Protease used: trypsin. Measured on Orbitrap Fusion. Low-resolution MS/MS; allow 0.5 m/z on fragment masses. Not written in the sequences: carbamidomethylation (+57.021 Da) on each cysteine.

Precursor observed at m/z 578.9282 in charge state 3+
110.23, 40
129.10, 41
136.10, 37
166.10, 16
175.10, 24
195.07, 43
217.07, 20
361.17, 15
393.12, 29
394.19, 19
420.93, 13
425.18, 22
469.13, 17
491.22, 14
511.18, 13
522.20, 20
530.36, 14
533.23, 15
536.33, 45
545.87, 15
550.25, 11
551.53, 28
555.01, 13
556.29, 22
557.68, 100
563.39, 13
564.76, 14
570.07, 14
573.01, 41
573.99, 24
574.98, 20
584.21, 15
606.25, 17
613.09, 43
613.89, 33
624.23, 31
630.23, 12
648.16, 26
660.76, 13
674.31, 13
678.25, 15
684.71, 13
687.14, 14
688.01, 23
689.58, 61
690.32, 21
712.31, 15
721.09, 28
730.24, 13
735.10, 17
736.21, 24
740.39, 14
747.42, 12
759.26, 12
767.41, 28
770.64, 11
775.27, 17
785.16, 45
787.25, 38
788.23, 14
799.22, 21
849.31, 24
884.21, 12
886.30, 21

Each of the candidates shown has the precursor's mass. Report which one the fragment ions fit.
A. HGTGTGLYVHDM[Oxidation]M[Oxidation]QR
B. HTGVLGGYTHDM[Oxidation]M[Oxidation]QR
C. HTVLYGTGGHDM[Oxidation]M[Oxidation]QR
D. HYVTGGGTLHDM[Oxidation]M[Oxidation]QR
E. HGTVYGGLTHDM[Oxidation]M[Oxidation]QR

Best fit: A
Matched fragment ions of the b and y series: 15 for A, 11 for B, 8 for C, 7 for D and 11 for E.

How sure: 99%
Assigned peaks: y1 = 175.10; y5 = 712.31; y6 = 849.31; y6^2 = 425.18; y8^2 = 556.29; y9^2 = 613.09; b2 = 195.07; b6 = 511.18; b7 = 624.23; b8 = 787.25; b7-H2O = 606.25; prec-H2O^3 = 573.01; imm(H) = 110.23; imm(Y) = 136.10; b8 isotope = 788.23